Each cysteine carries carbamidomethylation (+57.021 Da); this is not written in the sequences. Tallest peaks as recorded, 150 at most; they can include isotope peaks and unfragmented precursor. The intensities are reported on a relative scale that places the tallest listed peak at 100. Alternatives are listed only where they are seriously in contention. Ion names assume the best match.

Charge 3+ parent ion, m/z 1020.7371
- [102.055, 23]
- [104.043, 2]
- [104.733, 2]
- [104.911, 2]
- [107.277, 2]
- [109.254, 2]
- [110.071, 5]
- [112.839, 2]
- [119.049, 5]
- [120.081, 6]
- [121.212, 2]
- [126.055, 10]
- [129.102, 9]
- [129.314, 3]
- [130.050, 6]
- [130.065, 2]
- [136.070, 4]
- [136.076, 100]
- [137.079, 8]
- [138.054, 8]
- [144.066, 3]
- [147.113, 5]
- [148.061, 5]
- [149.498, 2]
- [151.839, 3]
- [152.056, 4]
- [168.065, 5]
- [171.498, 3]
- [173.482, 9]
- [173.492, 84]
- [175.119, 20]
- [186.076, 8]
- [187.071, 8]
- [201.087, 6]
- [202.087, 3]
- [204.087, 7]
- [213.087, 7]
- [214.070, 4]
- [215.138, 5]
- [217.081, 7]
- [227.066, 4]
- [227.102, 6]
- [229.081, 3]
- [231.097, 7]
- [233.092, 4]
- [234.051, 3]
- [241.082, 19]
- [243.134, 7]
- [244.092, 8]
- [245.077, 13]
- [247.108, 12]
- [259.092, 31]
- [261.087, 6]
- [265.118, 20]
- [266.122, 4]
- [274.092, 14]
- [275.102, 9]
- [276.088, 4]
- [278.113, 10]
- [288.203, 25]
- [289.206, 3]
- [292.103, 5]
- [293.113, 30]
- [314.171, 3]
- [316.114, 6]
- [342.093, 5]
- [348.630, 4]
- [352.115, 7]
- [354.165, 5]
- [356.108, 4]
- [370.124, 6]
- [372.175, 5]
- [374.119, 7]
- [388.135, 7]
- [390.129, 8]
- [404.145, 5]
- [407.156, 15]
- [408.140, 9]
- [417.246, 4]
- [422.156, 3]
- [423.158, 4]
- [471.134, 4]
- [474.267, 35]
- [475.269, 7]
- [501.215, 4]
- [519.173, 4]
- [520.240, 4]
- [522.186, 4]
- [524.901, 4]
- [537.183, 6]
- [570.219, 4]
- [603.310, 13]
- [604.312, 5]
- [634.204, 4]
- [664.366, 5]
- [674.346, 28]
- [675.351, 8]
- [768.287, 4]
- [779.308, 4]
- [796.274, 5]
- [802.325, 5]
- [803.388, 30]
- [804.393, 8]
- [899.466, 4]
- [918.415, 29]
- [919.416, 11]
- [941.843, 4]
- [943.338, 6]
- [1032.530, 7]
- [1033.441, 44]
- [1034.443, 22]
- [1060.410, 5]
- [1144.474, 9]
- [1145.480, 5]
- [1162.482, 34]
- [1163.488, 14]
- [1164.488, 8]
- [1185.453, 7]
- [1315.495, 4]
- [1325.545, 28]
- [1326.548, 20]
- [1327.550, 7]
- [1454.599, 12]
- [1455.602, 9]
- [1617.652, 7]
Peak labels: y_1 175.119; y_2 288.203; y_3 417.246; y_4 474.267; y_5 603.310; y_6 674.346; y_7 803.388; y_8 918.415; y_9 1033.441; y_10 1162.482; y_11 1325.545; y_12 1454.599; y_13 1617.652; b_2 278.113; b_3 407.156; b_4 570.219; b_7 943.338; b_9 1185.453; y_10-H2O 1144.474; b_2-NH3 261.087; b_3-NH3 390.129; b_6-H2O 796.274; internal EG 187.071; internal EA 201.087; internal EL-CO 215.138; internal DE-CO 217.081; internal DE-H2O 227.066; internal EE-CO 231.097; internal EE-H2O 241.082; internal EL 243.134; internal NE 244.092; internal DE 245.077; internal EE 259.092; internal EY-CO 265.118; internal EY-H2O 275.102; internal EY 293.113; internal DEA 316.114; internal EEL-H2O 354.165; internal DEE-H2O 356.108; internal EEE-H2O 370.124; internal EEL 372.175; internal DEE 374.119; internal EEE 388.135; internal EEY-H2O 404.145; internal EYD 408.140; internal EEY 422.156; internal NEYD 522.186; internal EYDE 537.183; imm(E) 102.055; imm(Y) 136.076; imm(Y) iso1 137.079; internal EY-CO iso1 266.122; y_2 iso1 289.206; y_4 iso1 475.269; y_5 iso1 604.312; y_6 iso1 675.351; y_7 iso1 804.393; y_8 iso1 919.416; y_9 iso1 1034.443; y_10-H2O iso1 1145.480; y_10 iso1 1163.488; y_10 iso2 1164.488; y_11 iso1 1326.548; y_11 iso2 1327.550; y_12 iso1 1455.602
Candidate: YNEYDEELEEEYEYEDDEAEGEIR (confident)
Modified residues: none
Monoisotopic mass: 3059.1840 Da
Mass error: +1.8 ppm
Bond coverage: 18 of 23
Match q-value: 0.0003
Organism: Homo sapiens
Measured neutral mass: 3059.189 Da

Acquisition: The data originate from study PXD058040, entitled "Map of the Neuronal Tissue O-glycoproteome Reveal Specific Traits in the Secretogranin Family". Source organism: Homo sapiens. Recorded for this sample: strain: SH-SY5Y; material: conditioned culture medium (secretome); genotype: wild type; medium: serum-free RPMI. Protease used: trypsin. The instrument in this experiment was Orbitrap Fusion; ions were fragmented by HCD.